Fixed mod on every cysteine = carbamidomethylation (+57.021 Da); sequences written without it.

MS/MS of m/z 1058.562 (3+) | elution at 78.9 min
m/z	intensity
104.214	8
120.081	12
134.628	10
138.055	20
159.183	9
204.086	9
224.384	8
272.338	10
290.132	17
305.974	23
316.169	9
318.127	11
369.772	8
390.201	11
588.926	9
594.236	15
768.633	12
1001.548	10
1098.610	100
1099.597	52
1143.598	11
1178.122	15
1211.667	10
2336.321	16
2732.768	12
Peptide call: MWFEILPGLSVM[Oxidation]GVCLLIPGLATAYIHR
Est. probability: 60%
Other contenders: other 40%
Neutral mass: 3172.664 Da
Ions assigned:
imm F 120.081
a2 290.132
b2 318.127
int FEI 390.201
b4 594.236
y9 1001.548
y10 1098.610
y11 1211.667

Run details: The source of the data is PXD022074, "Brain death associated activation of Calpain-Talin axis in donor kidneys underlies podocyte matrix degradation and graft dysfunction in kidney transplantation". The sample was sourced from Homo sapiens. Conditions of this sample: run type: fraction series; material: kidney cortex biopsy, pooled; fraction: gel slice 24. Proteins were cut into peptides with trypsin. Data were collected on Q Exactive HF.